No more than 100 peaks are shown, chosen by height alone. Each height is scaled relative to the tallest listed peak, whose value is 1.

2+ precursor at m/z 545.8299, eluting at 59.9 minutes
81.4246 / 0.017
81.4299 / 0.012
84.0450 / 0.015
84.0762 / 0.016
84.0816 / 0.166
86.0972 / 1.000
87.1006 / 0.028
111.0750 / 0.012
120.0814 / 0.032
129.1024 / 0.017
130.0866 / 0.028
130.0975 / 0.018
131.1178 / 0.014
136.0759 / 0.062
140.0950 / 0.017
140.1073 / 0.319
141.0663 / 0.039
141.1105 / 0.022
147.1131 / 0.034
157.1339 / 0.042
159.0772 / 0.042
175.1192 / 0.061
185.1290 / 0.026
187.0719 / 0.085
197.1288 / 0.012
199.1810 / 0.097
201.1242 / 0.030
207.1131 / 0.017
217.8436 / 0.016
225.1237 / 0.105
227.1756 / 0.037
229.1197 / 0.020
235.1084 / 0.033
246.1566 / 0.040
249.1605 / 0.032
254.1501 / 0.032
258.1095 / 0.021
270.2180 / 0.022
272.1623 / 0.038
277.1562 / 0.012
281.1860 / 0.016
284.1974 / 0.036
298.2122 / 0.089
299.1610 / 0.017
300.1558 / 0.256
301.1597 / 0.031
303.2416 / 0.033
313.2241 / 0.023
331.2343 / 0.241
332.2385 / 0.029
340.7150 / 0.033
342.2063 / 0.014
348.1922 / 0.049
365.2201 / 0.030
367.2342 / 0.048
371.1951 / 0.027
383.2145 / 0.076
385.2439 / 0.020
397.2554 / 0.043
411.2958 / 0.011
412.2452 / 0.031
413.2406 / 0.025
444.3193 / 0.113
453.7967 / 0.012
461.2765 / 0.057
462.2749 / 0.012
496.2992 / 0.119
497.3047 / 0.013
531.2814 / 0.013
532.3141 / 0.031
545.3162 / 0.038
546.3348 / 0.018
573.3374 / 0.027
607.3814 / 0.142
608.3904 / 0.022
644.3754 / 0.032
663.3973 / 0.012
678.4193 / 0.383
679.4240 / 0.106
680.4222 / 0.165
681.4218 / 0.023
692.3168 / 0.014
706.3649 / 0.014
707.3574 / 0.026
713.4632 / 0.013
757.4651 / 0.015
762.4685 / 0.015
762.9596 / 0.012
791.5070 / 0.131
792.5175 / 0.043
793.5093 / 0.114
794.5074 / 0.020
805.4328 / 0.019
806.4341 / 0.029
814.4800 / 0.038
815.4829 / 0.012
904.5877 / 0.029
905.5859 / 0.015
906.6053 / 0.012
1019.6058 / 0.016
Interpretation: ADLIAYLK[+56.0262]K
Chance of being right: 90%
Modifications: propionylation on K8 | Formula: C52H87N11O14 | Calculated mass: 1089.6434 Da | Mass error: +1.7 ppm | Intensity explained: 64% | Cleavages seen: 8 of 8 | Organism: Homo sapiens | Measured neutral mass: 1089.645 Da
What each peak is:
- K-NH3 immonium, 84.0816
- L/I immonium, 86.0972
- L/I immonium 13C, 87.1006
- y(1)-H2O+, 129.1024
- y(1)-NH3+, 130.0866
- Y immonium, 136.0759
- y(1)+, 147.1131
- int IA-CO, 157.1339
- a(2)+, 159.0772
- int IA, 185.1290
- b(2)+, 187.0719
- int LI-CO, 199.1810
- int DL-CO, 201.1242
- int AY-CO, 207.1131
- int LI, 227.1756
- int DL, 229.1197
- int AY, 235.1084
- int YL-CO, 249.1605
- int LK[+56.0262]-CO, 270.2180
- a(3)+, 272.1623
- int YL, 277.1562
- int LK[+56.0262], 298.2122
- b(3)+, 300.1558
- b(3)+ 13C, 301.1597
- y(2)-H2O+, 313.2241
- y(2)+, 331.2343
- y(2)+ 13C, 332.2385
- int IAY, 348.1922
- a(4)+, 385.2439
- b(4)+, 413.2406
- y(3)+, 444.3193
- int YLK[+56.0262], 461.2765
- int AYLK[+56.0262], 532.3141
- y(4)+, 607.3814
- y(4)+ 13C, 608.3904
- y(5)+, 678.4193
- y(5)+ 13C, 679.4240
- y(6)+, 791.5070
- y(6)+ 13C, 792.5175
- y(7)+, 904.5877
- y(7)+ 13C, 905.5859
- y(8)+, 1019.6058

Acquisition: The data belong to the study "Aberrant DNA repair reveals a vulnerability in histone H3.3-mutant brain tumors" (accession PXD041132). The sample comes from Homo sapiens. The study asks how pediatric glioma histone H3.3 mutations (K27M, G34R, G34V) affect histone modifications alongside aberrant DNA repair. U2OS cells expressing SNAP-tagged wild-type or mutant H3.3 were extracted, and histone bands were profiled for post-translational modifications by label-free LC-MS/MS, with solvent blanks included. Experimental condition: strain: U2OS; material: cells (histone gel bands from total extract). Peptides were generated by digestion with trypsin. The instrument was Q Exactive HF, and the fragmentation method was HCD.